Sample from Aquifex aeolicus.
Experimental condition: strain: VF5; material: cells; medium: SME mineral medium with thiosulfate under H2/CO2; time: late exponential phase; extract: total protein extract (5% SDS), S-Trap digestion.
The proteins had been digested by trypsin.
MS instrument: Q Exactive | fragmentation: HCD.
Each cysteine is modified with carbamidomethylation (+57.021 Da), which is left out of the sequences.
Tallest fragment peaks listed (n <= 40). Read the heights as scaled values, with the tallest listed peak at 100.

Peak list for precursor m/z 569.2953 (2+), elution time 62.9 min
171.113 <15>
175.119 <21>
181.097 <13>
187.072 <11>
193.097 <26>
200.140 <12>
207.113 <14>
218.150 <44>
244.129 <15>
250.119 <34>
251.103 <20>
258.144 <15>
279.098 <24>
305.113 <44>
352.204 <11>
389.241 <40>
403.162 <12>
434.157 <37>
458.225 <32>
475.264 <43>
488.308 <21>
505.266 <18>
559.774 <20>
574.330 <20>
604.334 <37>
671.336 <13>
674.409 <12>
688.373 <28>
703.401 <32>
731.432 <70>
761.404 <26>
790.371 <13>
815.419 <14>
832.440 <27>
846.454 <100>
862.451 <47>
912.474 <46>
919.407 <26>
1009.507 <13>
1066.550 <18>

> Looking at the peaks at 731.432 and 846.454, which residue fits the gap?
The observed gap, 115.022, agrees with the residue mass of aspartate (D), 115.027.

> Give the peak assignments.
244.129: internal GSV
258.144: y2-H2O+
389.241: y3+
488.308: y4+
505.266: y9++
674.409: y6+
731.432: y7+
846.454: y8+
1009.507: y9+
1066.550: y10+

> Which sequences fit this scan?
AGYDGSVVLEK [confident, 99%]